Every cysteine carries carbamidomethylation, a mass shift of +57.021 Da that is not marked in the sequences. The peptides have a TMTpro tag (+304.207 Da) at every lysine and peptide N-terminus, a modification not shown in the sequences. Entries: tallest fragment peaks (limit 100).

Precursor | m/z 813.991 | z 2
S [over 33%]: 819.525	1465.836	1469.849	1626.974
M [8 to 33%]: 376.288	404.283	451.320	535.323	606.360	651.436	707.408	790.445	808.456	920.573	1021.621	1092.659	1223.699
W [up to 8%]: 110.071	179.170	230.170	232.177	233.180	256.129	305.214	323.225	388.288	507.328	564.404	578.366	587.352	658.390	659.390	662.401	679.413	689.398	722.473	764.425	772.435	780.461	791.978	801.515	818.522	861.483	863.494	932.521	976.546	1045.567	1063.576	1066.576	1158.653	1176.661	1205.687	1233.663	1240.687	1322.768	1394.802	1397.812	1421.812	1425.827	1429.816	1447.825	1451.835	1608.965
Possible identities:
- VMATTPASLK [0.99]
Elemental formula: C60[13C]14H129N13[15N]4O20S
Calculated monoisotopic mass: 1625.9672 Da
Intensity explained: 72%
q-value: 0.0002
Measured neutral mass: 1625.967 Da
Order not fixed by the main ion series: none
Identified fragments: 256.129 = internal PAS, 305.214 = intact tag, 376.288 = a1, 404.283 = b1, 451.320 = y1, 507.328 = a2, 535.323 = b2, 564.404 = y2, 578.366 = a3, 606.360 = b3, 651.436 = y3, 679.413 = a4, 689.398 = b4-H2O, 707.408 = b4, 722.473 = y4, 780.461 = a5, 790.445 = b5-H2O, 801.515 = y5-H2O, 808.456 = b5, 819.525 = y5, 920.573 = y6, 976.546 = b7, 1021.621 = y7, 1045.567 = b8-H2O, 1063.576 = b8, 1092.659 = y8, 1158.653 = b9-H2O, 1176.661 = b9, 1205.687 = y9-H2O, 1223.699 = y9, 1626.974 = p

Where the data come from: Species of origin: Rattus norvegicus. Sample conditions: material: hippocampus; time: aged (70 weeks old at start); tmt mix: ethanol gavage and water gavage rats; fraction: 16. The proteins underwent trypsin digestion. The experiment used Q Exactive HF as its mass spectrometer.